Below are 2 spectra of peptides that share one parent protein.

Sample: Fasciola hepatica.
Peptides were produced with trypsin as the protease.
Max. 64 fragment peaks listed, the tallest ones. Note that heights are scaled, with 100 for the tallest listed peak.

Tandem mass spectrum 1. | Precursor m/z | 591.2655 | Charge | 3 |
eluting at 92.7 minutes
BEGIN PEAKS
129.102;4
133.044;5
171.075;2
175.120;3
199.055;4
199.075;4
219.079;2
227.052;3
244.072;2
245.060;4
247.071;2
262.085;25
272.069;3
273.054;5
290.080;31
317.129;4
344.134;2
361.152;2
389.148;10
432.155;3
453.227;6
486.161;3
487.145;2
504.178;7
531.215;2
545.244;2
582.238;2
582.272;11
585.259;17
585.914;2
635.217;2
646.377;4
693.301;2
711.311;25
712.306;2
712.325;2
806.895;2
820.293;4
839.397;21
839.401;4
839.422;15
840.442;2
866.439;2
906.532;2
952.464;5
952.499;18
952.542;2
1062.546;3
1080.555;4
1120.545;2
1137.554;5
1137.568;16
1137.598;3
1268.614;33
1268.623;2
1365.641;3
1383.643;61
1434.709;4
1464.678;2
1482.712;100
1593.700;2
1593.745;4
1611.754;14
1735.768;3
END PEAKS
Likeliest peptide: C(+57.02)EVDMGQIKEEFMR 0.99
Ions assigned: 175.12 y1, 453.23 y3, 582.27 y4, 711.31 y5, 839.40 y6, 952.50 y7, 1080.56 y8, 1137.57 y9, 1268.61 y10, 1383.64 y11, 1482.71 y12, 1611.75 y13, 290.08 b2, 389.15 b3, 504.18 b4, 635.22 b5, 820.29 b7, 693.30 y5-H2O, 1062.55 y8-H2O, 1120.55 y9-NH3, 1365.64 y11-H2O, 1464.68 y12-H2O, 1593.75 y13-H2O, 272.07 b2-H2O, 486.16 b4-H2O, 133.04 a1, 262.09 a2, 361.15 a3, 585.26 precursor-H2O 3+, 317.13 internal MGQ, 432.16 internal DMGQ

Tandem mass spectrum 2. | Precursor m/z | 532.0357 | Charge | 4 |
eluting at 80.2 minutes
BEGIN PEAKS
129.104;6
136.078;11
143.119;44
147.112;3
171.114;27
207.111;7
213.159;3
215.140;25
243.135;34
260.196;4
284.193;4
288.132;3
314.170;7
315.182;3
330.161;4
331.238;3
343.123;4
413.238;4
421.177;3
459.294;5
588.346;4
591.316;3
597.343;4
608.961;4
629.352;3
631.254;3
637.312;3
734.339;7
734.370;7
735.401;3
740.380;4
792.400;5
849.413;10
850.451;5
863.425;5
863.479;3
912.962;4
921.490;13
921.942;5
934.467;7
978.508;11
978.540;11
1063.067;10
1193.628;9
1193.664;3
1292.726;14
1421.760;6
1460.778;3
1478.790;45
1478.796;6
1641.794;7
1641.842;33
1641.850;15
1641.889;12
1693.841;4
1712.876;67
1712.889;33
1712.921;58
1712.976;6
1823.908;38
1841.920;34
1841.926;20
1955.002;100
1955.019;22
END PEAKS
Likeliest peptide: AVIEAYGEVSKKDFEQALK 0.99
Ions assigned: 147.11 y1, 260.20 y2, 331.24 y3, 459.29 y4, 588.35 y5, 735.40 y6, 978.54 y8, 1193.66 y10, 1292.73 y11, 1421.76 y12, 1478.79 y13, 1641.85 y14, 1712.89 y15, 1841.93 y16, 1955.02 y17, 171.11 b2, 284.19 b3, 413.24 b4, 129.10 y1-H2O, 1460.78 y13-H2O, 1823.91 y16-H2O, 912.96 y16-NH3 2+, 629.35 b12-H2O 2+, 143.12 a2, 1063.07 precursor 2+, 314.17 internal IEA, 136.08 Imm-Y

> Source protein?
Annexin (D915_003086, A0A4E0S0Z4).

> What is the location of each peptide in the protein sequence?
AVIEAYGEVSKKDFEQALK (336-354), CEVDMGQIKEEFMR (405-418).

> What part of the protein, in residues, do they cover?
Coverage: 33 of 446 residues, 7%.